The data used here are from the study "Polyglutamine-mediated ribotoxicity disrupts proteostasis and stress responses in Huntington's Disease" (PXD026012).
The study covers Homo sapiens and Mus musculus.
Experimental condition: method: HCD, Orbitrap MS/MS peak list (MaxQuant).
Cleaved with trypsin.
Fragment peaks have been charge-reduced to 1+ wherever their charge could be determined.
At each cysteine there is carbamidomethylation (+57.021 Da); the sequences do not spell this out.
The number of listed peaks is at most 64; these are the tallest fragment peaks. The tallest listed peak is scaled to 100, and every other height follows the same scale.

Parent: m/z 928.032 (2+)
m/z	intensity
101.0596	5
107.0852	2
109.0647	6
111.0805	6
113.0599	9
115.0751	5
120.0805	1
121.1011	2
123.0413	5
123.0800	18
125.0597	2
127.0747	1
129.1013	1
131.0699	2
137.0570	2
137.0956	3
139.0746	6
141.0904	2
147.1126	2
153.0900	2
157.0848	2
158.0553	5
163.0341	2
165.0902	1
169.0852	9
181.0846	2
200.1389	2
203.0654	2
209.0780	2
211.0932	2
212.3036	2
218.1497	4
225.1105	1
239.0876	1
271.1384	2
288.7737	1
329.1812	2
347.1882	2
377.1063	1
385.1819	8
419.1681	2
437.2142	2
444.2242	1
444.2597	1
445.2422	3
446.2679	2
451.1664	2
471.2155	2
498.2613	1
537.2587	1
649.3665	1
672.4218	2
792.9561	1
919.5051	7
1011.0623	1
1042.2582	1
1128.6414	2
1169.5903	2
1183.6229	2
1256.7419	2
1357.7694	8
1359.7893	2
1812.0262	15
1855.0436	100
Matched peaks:
147.1126 y1+ +K
218.1497 y2+ +A
347.1882 y3+ +E
446.2679 y4+ +V
672.4218 y6+ +LL
1128.6414 y10+
1256.7419 y11+ +K
1357.7694 y12+ +T
792.9561 y14++ +NI
158.0553 b1+ +(+43.01)-N
271.1384 b2+ +I
385.1819 b3+ +N
498.2613 b4+ +I
1183.6229 b10+
129.1013 y1-H2O+
200.1389 y2-H2O+
329.1812 y3-H2O+
919.5051 precursor-NH3++
1855.0436 precursor+
Interpretation: (+43.01)-NINITKDLLDLLVEAK, 0.45; alternatively (+43.01)-NLNITKDLLDLLVEAK, 0.45
Leucine and isoleucine cannot be told apart here.